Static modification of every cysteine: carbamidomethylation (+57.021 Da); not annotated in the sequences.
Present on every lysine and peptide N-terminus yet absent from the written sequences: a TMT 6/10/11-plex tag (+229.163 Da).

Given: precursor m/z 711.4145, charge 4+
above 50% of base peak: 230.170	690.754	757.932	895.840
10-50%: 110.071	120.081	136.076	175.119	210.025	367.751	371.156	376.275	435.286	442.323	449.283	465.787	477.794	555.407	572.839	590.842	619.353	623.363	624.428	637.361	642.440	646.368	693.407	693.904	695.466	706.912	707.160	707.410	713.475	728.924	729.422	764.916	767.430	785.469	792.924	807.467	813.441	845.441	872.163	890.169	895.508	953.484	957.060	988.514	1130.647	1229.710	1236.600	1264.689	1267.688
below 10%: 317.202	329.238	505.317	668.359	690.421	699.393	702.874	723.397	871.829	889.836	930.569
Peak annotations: y1 at 175.119, y6 at 930.569, y6^2 at 465.787, y8 at 1130.647, y9 at 1229.710, y11^2 at 693.407, y12^2 at 728.924, y13^2 at 785.469, b1 at 317.202, b7^2 at 572.839, b8^2 at 637.361, b9^2 at 693.904, b10^2 at 729.422, b11^2 at 757.932, b12^2 at 807.467, precursor-H2O^4 at 706.912, precursor-NH3^4 at 707.160, cleaved tag at 230.170, precursor-NH3^4+i at 707.410
Potential peptides:
- SVGKANEELAGVVAEVQKNGR (confident, 99%)
Modified residues: only the fixed ones
Formula: C114[13C]12H215N32[15N]3O38
Explained intensity: 35%
Backbone bonds with an ion: 10 of 20
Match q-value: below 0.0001

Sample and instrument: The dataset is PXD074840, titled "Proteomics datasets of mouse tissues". The sample was prepared from Mus musculus. Tissue-resolved proteome and N-glycoproteome atlas of adult male and female C57BL/6N mice across many tissues. Each tissue was analysed as a TMT 11-plex set of five males and five females plus a pooled reference. Sample details: strain: C57BL/6N; sex: male and female mixed in TMT set. The protein sample was treated with trypsin for digestion. Measured on Orbitrap Exploris 240 (HCD).